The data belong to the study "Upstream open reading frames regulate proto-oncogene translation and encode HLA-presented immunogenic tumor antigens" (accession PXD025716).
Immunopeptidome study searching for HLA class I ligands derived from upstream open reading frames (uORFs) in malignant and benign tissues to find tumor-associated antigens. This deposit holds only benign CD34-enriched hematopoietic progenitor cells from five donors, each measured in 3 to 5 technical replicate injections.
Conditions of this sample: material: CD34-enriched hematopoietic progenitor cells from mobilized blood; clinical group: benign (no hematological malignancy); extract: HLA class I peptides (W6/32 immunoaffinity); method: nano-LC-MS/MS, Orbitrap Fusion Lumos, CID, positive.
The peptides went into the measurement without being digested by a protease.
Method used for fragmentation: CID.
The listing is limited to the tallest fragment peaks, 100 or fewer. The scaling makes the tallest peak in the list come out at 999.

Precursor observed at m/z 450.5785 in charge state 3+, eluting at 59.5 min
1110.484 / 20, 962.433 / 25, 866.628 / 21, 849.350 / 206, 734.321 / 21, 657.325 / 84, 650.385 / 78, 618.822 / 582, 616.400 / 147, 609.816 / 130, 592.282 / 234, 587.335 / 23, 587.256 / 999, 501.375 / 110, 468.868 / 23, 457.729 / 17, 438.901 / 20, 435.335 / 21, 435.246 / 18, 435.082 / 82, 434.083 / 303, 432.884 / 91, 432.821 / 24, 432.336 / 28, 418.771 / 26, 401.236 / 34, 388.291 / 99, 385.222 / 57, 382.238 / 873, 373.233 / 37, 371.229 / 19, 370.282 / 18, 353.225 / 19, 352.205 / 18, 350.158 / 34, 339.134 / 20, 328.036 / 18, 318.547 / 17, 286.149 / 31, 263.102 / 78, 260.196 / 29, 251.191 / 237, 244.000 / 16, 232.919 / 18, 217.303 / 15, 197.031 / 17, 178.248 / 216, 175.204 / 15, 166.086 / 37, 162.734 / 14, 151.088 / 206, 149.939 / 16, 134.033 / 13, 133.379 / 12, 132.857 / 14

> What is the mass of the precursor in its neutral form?
Neutral mass: 1348.714 Da; formula: (m/z − 1.00728) × 3.

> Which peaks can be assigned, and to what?
y4(2+) at 251.191; y2 at 260.196; DF internal at 263.102; b2 at 286.149; y3-18 at 370.282; y6-18(2+) at 373.233; y6(2+) at 382.238; y3 at 388.291; y4 at 501.375; b4 at 587.256; b9(2+) at 609.816; y5 at 616.400; b5 at 734.321; b6 at 849.350; b7 at 962.433

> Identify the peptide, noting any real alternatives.
REWDFDLKKL 0.99

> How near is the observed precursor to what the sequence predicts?
The m/z should be 450.5786 in theory, so the error is -0.2 ppm.

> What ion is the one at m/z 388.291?
m/z 388.291 represents y3, namely the last 3 residues (KKL), charge 1+.

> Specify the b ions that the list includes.
b2, b4, b5, b6, b7 and b9.

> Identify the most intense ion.
m/z 587.256 represents b4, namely the first 4 residues (REWD), charge 1+.